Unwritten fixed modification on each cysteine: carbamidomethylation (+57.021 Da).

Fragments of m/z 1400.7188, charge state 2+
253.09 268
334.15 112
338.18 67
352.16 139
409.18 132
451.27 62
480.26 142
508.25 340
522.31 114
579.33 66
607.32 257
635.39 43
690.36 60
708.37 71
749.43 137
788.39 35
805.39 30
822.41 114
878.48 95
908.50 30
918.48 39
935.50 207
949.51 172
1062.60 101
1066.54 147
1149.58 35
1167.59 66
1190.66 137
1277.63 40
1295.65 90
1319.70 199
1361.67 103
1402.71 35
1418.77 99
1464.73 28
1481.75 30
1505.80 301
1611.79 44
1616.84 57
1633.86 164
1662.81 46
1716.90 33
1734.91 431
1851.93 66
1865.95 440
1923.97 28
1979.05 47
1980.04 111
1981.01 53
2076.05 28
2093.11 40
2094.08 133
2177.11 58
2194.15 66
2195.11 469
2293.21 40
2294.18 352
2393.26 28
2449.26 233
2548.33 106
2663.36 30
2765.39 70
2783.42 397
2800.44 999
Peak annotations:
253.09  b2
334.15  b3-H2O
338.18  y2
352.16  b3
409.18  b4
451.27  y3
480.26  a5
508.25  b5
522.31  y4
579.33  a6
607.32  b6
635.39  y5
690.36  b7-H2O
708.37  b7
749.43  y6
805.39  b8-NH3
822.41  b8
878.48  y7
918.48  b9-NH3
935.50  b9
949.51  y8
1062.60  y9
1066.54  b10
1149.58  b11-H2O
1167.59  b11
1190.66  y10
1277.63  b12-H2O
1295.65  b12
1319.70  y11
1418.77  y12
1464.73  b14-NH3
1481.75  b14
1505.80  y13
1616.84  y14-NH3
1633.86  y14
1716.90  y15-H2O
1734.91  y15
1851.93  b17
1865.95  y16
2076.05  y18-NH3
2177.11  y19-NH3
2293.21  y20
2663.36  y24
2800.44  precursor
Rank 1: HDVGVVTNLMTQSVEQLAENIALYR 0.99
Monoisotopic mass: 2799.4225 Da | Mass error: +0.2 ppm | Explained intensity: 72%

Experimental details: Taxon: Streptomyces rimosus subsp. rimosus. Experimental condition: material: cells. The protein sample was treated with trypsin for digestion. The mass spectrometer was Q Exactive HF. The software merged each recognised isotope cluster into one peak at charge 1.